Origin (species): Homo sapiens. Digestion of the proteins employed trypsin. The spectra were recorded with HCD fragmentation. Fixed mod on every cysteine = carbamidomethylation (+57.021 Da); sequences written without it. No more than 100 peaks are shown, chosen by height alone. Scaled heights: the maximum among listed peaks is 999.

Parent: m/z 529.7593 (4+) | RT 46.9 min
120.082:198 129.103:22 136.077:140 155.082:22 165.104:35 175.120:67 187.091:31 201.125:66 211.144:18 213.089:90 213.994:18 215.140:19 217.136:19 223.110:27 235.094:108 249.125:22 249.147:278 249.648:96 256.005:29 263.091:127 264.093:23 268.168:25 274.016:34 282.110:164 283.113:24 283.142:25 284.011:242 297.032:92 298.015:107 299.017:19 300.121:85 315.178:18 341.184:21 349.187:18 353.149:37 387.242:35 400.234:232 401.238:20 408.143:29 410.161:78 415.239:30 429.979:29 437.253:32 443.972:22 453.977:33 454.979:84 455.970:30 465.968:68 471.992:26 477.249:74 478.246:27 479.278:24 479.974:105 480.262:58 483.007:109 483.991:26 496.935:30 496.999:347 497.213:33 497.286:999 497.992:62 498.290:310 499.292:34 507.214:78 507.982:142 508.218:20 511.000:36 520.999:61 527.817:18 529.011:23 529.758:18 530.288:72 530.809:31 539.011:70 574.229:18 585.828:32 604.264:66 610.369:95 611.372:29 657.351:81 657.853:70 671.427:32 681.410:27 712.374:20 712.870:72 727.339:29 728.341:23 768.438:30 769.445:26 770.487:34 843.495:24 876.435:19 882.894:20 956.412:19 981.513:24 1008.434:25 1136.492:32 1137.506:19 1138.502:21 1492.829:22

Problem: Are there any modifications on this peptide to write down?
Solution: No, none to report.

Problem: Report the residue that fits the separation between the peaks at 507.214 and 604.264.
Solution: The interval measures 97.050 and matches proline (P), residue mass 97.053.

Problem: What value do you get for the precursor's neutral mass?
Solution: 2115.008 Da, from (m/z − 1.00728) × 4.

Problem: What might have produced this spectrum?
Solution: MMFPPPGQSYPDSALPPQR
Certainty: 0.99

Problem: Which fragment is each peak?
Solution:
y4 497.286
y18^4 496.999
y4 M+1 498.290
y4^2 249.147
y3 400.234
imm. F 120.082
internal PDS-H2O 282.110
imm. Y 136.077
b2 263.091
a2 235.094
y4^2 M+1 249.648
y5 610.369
internal PD 213.089
internal PDS 300.121
b3 410.161
b4 507.214
internal PPPGQ 477.249
y1 175.120
b5 604.264
y4-NH3 480.262
y4 M+2 499.292
b10 1136.492
y7 768.438
y5 M+1 611.372
y6 681.410
y7 M+1 769.445
internal PGQ 283.142
internal PDS-H2O M+1 283.113
y4-H2O 479.278
b2 M+1 264.093
internal PG 155.082
b4 M+1 508.218
y3 M+1 401.238
b9-NH3 956.412
internal PPPG 349.187
internal LP 211.144
precursor^4 529.758